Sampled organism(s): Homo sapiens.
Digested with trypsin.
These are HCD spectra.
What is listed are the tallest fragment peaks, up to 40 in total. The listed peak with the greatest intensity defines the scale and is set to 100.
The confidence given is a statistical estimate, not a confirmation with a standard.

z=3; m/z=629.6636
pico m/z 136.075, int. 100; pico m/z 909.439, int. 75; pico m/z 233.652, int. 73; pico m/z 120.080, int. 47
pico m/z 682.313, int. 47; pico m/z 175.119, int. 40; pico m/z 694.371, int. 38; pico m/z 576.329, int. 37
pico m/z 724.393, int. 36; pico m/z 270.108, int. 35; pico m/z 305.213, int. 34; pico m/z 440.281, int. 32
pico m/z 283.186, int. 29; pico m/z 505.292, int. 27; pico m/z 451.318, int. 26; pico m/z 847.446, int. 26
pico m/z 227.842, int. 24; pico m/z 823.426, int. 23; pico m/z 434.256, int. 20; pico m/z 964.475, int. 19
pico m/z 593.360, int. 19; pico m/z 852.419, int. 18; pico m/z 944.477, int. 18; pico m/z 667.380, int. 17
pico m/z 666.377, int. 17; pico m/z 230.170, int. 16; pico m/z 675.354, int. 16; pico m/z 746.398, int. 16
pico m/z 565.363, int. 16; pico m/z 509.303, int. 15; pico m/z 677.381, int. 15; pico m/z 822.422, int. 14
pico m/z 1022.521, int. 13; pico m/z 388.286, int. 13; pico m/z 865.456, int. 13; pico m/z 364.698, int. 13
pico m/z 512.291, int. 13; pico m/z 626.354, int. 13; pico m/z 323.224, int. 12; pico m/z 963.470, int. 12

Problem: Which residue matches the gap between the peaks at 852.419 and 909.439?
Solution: A difference of 57.020 is observed; it matches glycine (G), residue mass 57.021.

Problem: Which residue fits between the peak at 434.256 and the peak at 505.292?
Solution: The gap comes to 71.036. The residue that fits is alanine (A), residue mass 71.037.

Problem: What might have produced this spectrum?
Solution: [+304.2071]-EAATSTLGGLGFSSER, very high, 99%

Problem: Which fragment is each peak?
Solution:
y1: 175.12
y6: 682.31
y8: 852.42
y9: 909.44
y10: 1022.52
b1: 434.26
b2: 505.29
b3: 576.33
b4: 677.38
b6: 865.46
b5-H2O: 746.40
b6-H2O: 847.45
immonium F: 120.08
tag ion: 305.21

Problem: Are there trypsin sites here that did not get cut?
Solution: Zero missed sites.

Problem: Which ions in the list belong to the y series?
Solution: y1, y6, y8, y9 and y10.